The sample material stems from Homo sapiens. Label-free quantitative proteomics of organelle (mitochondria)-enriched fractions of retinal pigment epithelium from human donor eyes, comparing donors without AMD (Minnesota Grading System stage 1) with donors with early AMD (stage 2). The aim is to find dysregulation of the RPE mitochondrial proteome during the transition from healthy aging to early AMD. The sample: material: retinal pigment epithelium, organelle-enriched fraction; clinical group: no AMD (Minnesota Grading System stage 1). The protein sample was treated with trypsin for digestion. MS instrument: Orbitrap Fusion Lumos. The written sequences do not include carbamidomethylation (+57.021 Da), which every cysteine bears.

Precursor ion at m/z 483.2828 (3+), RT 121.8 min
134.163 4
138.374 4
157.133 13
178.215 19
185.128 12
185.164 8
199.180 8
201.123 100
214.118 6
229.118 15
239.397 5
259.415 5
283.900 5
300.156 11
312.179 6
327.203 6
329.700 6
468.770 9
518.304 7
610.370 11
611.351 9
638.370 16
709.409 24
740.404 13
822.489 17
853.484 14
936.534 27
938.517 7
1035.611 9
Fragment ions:
ion	m/z
int(IA-CO)	157.133
int(IA)	185.128
a(2)	201.123
int(VN)	214.118
b(2)	229.118
b(3)	300.156
y(2)	312.179
int(LVN)	327.203
y(8)(2+)	468.770
y(9)(2+)	518.304
y(11)(2+)	610.370
y(5)	638.370
y(6)	709.409
y(7)	822.489
y(8)	936.534
y(9)	1035.611
Suggested sequence: DIALVNLANVLHR [0.99]
Mods: none; Molecular formula: C64H110N20O18; Precursor mass error: -2.8 ppm; Bond coverage: 8 of 12; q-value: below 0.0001; Protein: Tetratricopeptide repeat protein 17 (TTC17, Q96AE7); Protein's organism: Homo sapiens